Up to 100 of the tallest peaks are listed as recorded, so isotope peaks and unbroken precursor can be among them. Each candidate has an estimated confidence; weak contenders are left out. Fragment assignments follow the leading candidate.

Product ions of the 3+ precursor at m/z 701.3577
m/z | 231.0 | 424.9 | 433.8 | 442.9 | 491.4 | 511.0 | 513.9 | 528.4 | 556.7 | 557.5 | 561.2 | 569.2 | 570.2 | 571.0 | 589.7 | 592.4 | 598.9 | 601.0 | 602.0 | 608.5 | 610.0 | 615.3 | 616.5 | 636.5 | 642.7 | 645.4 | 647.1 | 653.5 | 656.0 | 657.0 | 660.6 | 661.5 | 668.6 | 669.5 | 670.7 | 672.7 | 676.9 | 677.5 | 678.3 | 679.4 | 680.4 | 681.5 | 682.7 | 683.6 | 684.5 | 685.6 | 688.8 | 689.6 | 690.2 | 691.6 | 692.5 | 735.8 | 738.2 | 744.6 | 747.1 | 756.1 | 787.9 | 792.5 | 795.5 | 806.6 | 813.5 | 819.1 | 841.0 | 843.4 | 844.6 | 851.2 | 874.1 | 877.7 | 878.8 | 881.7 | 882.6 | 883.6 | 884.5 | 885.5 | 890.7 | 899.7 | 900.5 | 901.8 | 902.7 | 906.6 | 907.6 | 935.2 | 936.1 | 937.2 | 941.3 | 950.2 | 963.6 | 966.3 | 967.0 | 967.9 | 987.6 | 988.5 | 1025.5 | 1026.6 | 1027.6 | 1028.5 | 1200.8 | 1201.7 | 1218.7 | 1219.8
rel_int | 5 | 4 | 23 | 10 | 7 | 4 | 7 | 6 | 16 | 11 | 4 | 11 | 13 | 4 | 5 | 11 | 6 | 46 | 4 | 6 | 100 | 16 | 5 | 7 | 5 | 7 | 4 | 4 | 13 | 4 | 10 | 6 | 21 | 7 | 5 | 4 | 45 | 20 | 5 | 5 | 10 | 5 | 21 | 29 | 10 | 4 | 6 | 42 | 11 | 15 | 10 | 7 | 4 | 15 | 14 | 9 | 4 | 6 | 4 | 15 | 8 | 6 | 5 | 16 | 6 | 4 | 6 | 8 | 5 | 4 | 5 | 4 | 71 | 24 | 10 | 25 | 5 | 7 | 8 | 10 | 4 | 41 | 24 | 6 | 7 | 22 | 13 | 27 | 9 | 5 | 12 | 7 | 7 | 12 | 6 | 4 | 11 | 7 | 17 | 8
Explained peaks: 442.9 = b8++; 528.4 = b4; 570.2 = b11++; 592.4 = y6; 598.9 = b12++; 601.0 = y13-H2O++; 610.0 = y13++; 615.3 = b5; 616.5 = b5 iso1; 645.4 = y14++; 656.0 = b13++; 744.6 = y16++; 747.1 = b15-H2O++; 756.1 = b15++; 792.5 = y8; 795.5 = b7-H2O; 806.6 = b16++; 813.5 = b7; 884.5 = b8; 885.5 = b8 iso1; 890.7 = b18-H2O++; 899.7 = b18++; 906.6 = y9; 907.6 = y9 iso1; 950.2 = b19++; 963.6 = y10; 1218.7 = y13; 1219.8 = y13 iso1
Ranking:
- RNWASPTAPGTGNSITSVTGK (0.98)
PTMs: none | Calculated monoisotopic mass: 2101.0552 Da | Bonds covered: 11 of 20 | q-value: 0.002 | Precursor neutral mass: 2101.051 Da | Specificity: one end was not made by the enzyme

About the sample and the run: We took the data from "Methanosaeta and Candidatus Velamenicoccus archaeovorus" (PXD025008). The sample: run type: fraction series; organism: Methanosaeta and Candidatus Velamenicoccus archaeovorus (enrichment culture); material: cells; medium: methanogenic medium with limonene as carbon source; fraction: gel slice 10. Peptides were produced with trypsin as the protease. MS instrument: LTQ Orbitrap Velos | fragmentation: CID. Fragment m/z values are accurate only to about 0.5.